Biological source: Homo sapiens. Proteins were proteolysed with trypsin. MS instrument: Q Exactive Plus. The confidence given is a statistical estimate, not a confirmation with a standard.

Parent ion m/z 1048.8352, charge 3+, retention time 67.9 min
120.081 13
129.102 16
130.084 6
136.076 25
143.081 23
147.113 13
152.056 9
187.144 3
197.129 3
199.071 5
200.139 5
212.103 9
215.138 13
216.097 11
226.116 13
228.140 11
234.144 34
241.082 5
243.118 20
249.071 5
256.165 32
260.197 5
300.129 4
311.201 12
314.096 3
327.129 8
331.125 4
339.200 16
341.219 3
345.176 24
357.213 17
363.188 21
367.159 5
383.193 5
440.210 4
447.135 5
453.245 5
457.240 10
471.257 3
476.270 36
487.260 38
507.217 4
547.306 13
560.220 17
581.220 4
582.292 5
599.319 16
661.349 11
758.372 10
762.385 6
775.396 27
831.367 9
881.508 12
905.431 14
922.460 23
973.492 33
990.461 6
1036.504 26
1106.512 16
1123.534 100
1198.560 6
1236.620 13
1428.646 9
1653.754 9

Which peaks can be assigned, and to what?
y1 +K (147.113), y2 +S (234.144), y3 +E (363.188), y4 +L (476.270), y5 +A (547.306), y6 +N (661.349), y7 +N (775.396), y8 +F (922.460), y9 +N (1036.504), y10 +S (1123.534), y11 +I (1236.620), y15 (1653.754), b1 +[Carbamyl]-V (143.081), b2 +I (256.165), b3 +T (357.213), b4 +N (471.257), b5 +Q (599.319), b8 +YNN (990.461), y1-H2O (129.102), y1-NH3 (130.084), y3-H2O (345.176), y7-NH3 (758.372), y8-NH3 (905.431), y10-NH3 (1106.512), b3-H2O (339.200), b4-H2O (453.245), b5-NH3 (582.292), internal IT-CO (187.144), internal IT-H2O (197.129), internal NP (212.103), internal IT (215.138), internal TN (216.097), internal PAG (226.116), internal NNA (300.129), internal SEN (331.125), internal ITNQ (457.240), internal TNQY (507.217), imm F (120.081), imm Y (136.076)

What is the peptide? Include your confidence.
[Carbamyl]-VITNQYNNPAGLYSSENISNFNNALESK
ID confidence: 0.85
Other contenders: something else, probability 0.15

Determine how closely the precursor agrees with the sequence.
The m/z calculates to 1048.8338, so the error is +1.3 ppm.